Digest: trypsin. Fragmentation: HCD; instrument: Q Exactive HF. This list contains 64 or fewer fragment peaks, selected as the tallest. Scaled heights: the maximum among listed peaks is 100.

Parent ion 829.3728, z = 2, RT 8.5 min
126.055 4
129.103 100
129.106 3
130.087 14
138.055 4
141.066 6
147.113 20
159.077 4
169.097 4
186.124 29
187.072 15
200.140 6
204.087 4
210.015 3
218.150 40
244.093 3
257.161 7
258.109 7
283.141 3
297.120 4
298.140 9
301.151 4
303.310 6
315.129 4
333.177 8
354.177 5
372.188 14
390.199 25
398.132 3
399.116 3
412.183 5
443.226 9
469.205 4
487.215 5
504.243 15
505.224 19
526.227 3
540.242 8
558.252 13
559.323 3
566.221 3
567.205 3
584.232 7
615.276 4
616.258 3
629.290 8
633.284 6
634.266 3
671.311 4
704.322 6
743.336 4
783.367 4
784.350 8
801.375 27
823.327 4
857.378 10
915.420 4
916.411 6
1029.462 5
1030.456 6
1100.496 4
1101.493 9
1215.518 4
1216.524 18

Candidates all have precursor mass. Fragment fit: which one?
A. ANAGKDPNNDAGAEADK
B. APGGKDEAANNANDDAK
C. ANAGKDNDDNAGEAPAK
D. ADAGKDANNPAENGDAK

Option D. Ion matches (b and y): 4 for A, 6 for B, 5 for C and 20 for D.

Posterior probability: 90%
Ions assigned: 129.103 -> y1-H2O; 218.150 -> y2; 186.124 -> int(GK); 801.375 -> y8; 390.199 -> y4; 147.113 -> y1; 504.243 -> y5; 187.072 -> b2; 372.188 -> y4-H2O; 130.087 -> y1-NH3; 558.252 -> b6; 857.378 -> b9; 298.140 -> int(PAE); 443.226 -> b5; 540.242 -> b6-H2O; 629.290 -> b7; 784.350 -> y8-NH3; 333.177 -> y3; 258.109 -> b3; 584.232 -> int(PAENGD); 257.161 -> int(AGK); 633.284 -> y6; 704.322 -> y7; 200.140 -> y2-H2O; 412.183 -> int(NPAE); 487.215 -> y5-NH3; 1029.462 -> y10; 915.420 -> y9; 159.077 -> a2; 743.336 -> b8; 1215.518 -> y12; 615.276 -> y6-H2O; 315.129 -> b4; 301.151 -> int(GKD); 297.120 -> b4-H2O; 1100.496 -> y11; 169.097 -> int(PA); 469.205 -> b10-NH3(2+); 783.367 -> y8-H2O; 283.141 -> int(NPA); 616.258 -> y6-NH3; 244.093 -> int(EN)